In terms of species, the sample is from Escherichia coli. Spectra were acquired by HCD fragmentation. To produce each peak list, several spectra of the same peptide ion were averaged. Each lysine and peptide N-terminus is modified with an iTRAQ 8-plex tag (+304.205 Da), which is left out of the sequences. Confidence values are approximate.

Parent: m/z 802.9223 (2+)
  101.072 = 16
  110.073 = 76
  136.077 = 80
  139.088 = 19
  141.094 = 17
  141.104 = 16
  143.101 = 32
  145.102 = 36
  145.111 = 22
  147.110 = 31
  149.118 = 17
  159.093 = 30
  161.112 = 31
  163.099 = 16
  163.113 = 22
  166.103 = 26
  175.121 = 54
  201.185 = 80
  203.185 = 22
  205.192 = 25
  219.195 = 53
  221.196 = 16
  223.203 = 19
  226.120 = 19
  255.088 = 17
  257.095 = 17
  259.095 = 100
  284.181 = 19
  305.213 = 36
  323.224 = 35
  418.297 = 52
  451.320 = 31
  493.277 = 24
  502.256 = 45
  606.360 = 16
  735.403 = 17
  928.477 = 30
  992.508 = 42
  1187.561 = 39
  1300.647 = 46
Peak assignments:
| m/z | ion |
|---|---|
| 175.121 | y(1) |
| 928.477 | y(7) |
| 1187.561 | y(10) |
| 418.297 | b(1) |
| 136.077 | imm. Y |
| 159.093 | imm. W |
| 305.213 | intact tag |
Top candidate: ISGDYAYGWLR 90%
Modifications: only the fixed ones | Formula: C68[13C]7H109N18[15N]O20 | Calculated monoisotopic mass: 1603.8301 Da | Share of listed intensity explained: 24% | Bonds covered: 3 of 10 | Protein: Peptide chain release factor RF2 (prfB, P07012) | Protein positions: 183-193 | Order not fixed by the main ion series: S2-D4, Y5-L10